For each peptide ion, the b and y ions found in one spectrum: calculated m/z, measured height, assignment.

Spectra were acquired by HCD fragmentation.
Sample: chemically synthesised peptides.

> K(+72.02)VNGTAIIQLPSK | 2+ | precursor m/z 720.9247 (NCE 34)
147.113 23 y1
234.145 10 y2
300.192 41 b2
331.198 100 y3
414.235 14 b3
444.282 31 y4
471.256 4 b4
572.340 15 y5
685.424 21 y6
756.425 4 b7
798.508 13 y7
869.545 13 y8
970.593 10 y9
1027.615 17 y10
1141.658 54 y11
1240.726 6 y12

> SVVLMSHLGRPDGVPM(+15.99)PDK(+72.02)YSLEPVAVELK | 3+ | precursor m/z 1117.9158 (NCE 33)
147.113 39 y1
187.108 51 b2
260.197 45 y2
286.176 100 b3
389.239 20 y3
399.260 48 b4
488.308 22 y4
559.345 36 y5
646.843 12 b12++
675.353 8 b13++
724.888 22 b14++
754.392 16 b7
755.466 84 y7
830.446 16 y14++
846.932 18 b16++
867.476 21 b8
884.509 27 y8
924.497 11 b9
952.490 18 y16++
952.971 30 b18++
997.593 13 y9
1080.598 24 b10
1084.625 47 y10
1134.561 13 b20++
1234.619 16 b22++
1247.688 30 y11
1292.678 23 b12
1299.141 37 b23++
1299.678 49 y23++
1349.699 21 b13
1447.804 23 y12
1448.768 65 b14
1659.884 26 y14

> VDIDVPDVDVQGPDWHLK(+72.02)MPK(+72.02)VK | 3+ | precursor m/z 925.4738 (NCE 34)
147.113 46 y1
215.103 100 b2
246.181 7 y2
328.187 34 b3
443.214 69 b4
446.297 9 y3
543.350 84 y4
655.868 7 y9++
674.391 31 y5
790.419 10 y12++
874.507 13 y6
894.415 32 b16++
987.591 18 y7
1124.650 11 y8
1579.830 28 y12

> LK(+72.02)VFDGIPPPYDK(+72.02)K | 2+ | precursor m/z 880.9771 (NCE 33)
147.113 2 y1
314.207 33 b2
347.229 7 y2
413.276 12 b3
458.742 1 y7++
462.256 3 y3
560.344 1 b4
625.319 2 y4
675.371 1 b5
722.372 13 y5
724.377 1 y12++
732.393 3 b6
819.425 28 y6
845.477 1 b7
916.477 100 y7
1029.562 2 y8
1086.583 2 y9
1201.610 2 y10
1348.678 3 y11
1447.747 2 y12

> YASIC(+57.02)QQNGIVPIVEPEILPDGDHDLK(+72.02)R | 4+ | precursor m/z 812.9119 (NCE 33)
175.119 10 y1
235.108 11 b2
322.140 5 b3
370.706 3 y5++
375.235 3 y2
413.211 2 y10+++
456.730 7 y7++
488.319 10 y3
526.270 6 y13+++
562.770 23 y9++
619.312 11 y10++
672.353 5 y17+++
675.854 7 y11++
740.405 17 y5
788.902 49 y13++
853.423 3 y14++
902.957 8 y15++
912.453 30 y7
1008.026 15 y17++
1027.480 5 y8
1124.533 100 y9
1237.617 23 y10
1350.701 8 y11
1576.797 31 y13
1705.839 5 y14

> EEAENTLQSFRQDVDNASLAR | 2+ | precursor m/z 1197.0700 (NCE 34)
175.119 58 y1
631.352 100 y6
746.379 25 y7
845.448 40 y8
967.988 23 y17++
1068.027 23 y19++
1132.549 20 y20++
1305.607 12 b11
1548.693 35 b13
1762.788 50 b15

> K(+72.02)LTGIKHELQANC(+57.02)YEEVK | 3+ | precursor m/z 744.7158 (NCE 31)
147.113 90 y1
246.181 75 y2
314.207 100 b2
334.169 2 y5++
375.224 27 y3
415.255 54 b3
425.761 10 b7++
472.277 17 b4
490.282 70 b8++
504.266 28 y4
546.824 32 b9++
570.753 3 y9++
585.361 13 b5
610.854 35 b10++
646.372 9 b11++
667.330 40 y5
703.394 23 b12++
850.515 5 b7
909.446 10 y15++
929.462 1 b15++
941.403 1 y7
959.970 1 y16++
979.557 29 b8
993.983 3 b16++
1092.641 28 b9
1140.499 1 y9
1220.700 4 b10
1291.737 5 b11
1405.780 4 b12

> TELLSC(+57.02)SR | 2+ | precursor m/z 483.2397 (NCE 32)
175.119 15 y1
231.098 100 b2
255.110 2 y4++
262.151 5 y2
311.652 1 y5++
344.182 25 b3
368.195 2 y6++
422.182 9 y3
432.716 1 y7++
509.214 69 y4
622.298 66 y5
704.328 1 b6
735.382 87 y6
864.424 4 y7